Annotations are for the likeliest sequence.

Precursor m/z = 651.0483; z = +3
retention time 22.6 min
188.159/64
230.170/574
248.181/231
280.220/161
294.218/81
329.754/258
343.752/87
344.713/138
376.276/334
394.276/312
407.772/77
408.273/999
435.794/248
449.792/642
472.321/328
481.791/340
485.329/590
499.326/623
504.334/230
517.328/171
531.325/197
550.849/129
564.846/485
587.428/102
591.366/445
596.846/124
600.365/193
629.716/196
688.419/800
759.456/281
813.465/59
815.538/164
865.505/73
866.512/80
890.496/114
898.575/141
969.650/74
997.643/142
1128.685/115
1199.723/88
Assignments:
376.28	y1 +K[+229.1629]
504.33	y2 +Q
591.37	y3 +S
688.42	y4 +P
344.71	y4(2+)
759.46	y5 +A
890.50	y6 +M
587.43	b1 +[+229.1629]-K[+229.1629]
294.22	b1(2+)
343.75	b2(2+) +V
815.54	b3 +E
408.27	b3(2+)
481.79	b4(2+) +M[+15.9949]
531.33	b5(2+) +V
596.85	b6(2+) +M
898.58	b4-CH4SO
997.64	b5-CH4SO
1128.69	b6-CH4SO
1199.72	b7-CH4SO
629.72	precursor-CH4SO(3+)
230.17	intact tag
Best match: [+229.1629]-K[+229.1629]VEM[+15.9949]VMAPSQK[+229.1629] (99%)
Precursor error: -1.0 ppm | Intensity explained: 54% | Cleavages seen: 10 of 10 | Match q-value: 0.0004 | Protein's organism: Rattus norvegicus | Residues the ladder does not order: none

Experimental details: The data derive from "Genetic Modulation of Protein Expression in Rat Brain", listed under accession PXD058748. Organism: Rattus norvegicus. Sample conditions: material: whole brain. enzyme=trypsin. Fragmentation was carried out by HCD, with Orbitrap Fusion as the instrument.